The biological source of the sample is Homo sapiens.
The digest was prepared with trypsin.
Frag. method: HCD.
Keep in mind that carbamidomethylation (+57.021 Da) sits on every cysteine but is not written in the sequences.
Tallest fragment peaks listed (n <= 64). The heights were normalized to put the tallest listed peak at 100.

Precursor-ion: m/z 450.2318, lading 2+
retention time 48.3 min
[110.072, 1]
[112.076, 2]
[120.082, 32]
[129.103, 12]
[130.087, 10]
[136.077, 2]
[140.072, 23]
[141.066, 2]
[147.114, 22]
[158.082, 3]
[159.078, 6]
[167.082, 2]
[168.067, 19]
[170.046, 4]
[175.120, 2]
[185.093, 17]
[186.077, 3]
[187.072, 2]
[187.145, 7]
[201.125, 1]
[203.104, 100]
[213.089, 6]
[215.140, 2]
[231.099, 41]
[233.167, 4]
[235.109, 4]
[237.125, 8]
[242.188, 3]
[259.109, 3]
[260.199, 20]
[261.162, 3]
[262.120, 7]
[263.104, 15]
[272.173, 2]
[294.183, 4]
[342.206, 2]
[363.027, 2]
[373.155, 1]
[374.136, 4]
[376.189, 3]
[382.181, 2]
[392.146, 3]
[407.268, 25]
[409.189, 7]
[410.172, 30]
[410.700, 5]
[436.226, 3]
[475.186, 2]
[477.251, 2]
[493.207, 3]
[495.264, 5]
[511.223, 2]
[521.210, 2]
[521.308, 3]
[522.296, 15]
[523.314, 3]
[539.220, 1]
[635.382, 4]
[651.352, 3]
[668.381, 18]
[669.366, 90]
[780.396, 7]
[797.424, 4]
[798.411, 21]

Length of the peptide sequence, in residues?
Length: 7 residues.

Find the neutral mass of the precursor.
898.449 Da, found by subtracting 1.00728 from the m/z and multiplying the difference by 2.

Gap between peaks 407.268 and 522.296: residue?
Measured gap 115.028 versus residue mass 115.027: a match to asparagine (N) with deamidation.

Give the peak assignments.
120.082	immonium F
129.103	y1-H2O
130.087	y1-NH3
147.114	y1
203.104	a2
213.089	b2-H2O
231.099	b2
233.167	internal-FL-CO
235.109	internal-FN(deam)-CO
242.188	y2-H2O
260.199	y2
261.162	internal-FL
263.104	internal-FN(deam)
374.136	internal-EFN(deam)-H2O
376.189	internal-N(deam)FL
392.146	internal-EFN(deam)
407.268	y3
410.172	internal-FN(deam)F
475.186	b4-H2O
522.296	y4
539.220	internal-EFN(deam)F
669.366	y5
780.396	y6-H2O
798.411	y6

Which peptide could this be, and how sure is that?
1) TEFN(deam)FLK - 99%